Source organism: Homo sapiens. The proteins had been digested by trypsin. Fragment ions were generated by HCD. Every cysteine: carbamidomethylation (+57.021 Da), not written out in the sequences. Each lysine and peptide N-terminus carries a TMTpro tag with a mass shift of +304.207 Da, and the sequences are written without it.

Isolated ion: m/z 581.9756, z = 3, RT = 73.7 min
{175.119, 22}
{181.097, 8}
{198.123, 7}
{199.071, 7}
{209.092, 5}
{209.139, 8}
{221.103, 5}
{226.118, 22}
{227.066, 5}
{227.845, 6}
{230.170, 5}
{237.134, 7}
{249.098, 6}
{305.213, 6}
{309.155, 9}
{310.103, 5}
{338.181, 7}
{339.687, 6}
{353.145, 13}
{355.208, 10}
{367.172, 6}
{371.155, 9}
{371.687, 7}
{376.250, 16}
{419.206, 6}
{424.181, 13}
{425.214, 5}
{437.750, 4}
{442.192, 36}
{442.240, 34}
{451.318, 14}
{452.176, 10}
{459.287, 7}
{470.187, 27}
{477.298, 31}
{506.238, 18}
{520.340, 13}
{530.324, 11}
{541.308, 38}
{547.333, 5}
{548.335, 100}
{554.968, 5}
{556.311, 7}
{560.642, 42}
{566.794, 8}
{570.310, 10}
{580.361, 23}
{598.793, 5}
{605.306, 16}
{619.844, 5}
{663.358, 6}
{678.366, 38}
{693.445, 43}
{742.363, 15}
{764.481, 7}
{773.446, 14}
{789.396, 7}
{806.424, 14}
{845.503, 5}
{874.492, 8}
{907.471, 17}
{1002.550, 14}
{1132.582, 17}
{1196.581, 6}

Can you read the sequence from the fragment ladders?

The uncharged mass of the precursor at m/z 581.9756 (3+) is 1742.905 Da.

y ladder (C-terminus first), start = water + proton (19.018):
y1 175.119: +156.101 = R
y3 419.206: +244.087 = tentatively D + E, or M(+15.99) + P, order unknown
y4 506.238: +87.032 = S
y5 605.306: +99.068 = V
y6 742.363: +137.057 = H
y(n) 1196.581: +454.218 = a gap, not read here
Mass difference, last y ion to MH+: 547.33 = tentatively R + S, after taking off the terminal +304.21, order unknown

b ions in order from the N-terminus, measured from a proton (1.007):
b1 376.250: +375.243 = A with the terminal +304.21
b2 477.298: +101.048 = T
b3 548.335: +71.037 = A
b5 773.446: +225.111 = tentatively P + Q, order unknown
b6 874.492: +101.046 = T
b7 1002.550: +128.058 = Q

What the steps support is ATA<225.111>TQHVS<244.087>R; they leave the rest open.

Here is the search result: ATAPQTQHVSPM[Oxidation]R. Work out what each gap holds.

PQ accounts for the 225.111 gap (calc. 225.111).
PM[Oxidation] accounts for the 244.087 gap (calc. 244.088).
Peptide mass: 1742.906 Da (calculated).

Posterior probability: 99%
Marked peaks:
  175.119 y1
  419.206 y3
  506.238 y4
  605.306 y5
  742.363 y6
  371.687 y6^2
  1196.581 y10
  598.793 y10^2
  376.250 b1
  477.298 b2
  548.335 b3
  773.446 b5
  874.492 b6
  1002.550 b7
  570.310 b8^2
  619.844 b9^2
  663.358 b10^2
  355.208 y3-64
  442.240 y4-64
  541.308 y5-64
  678.366 y6-64
  339.687 y6-64^2
  806.424 y7-64
  907.471 y8-64
  1132.582 y10-64
  566.794 y10-64^2
  459.287 b2-18
  530.324 b3-18
  520.340 a3
  560.642 parent-64^3
  367.172 TQH internal
  305.213 whole tag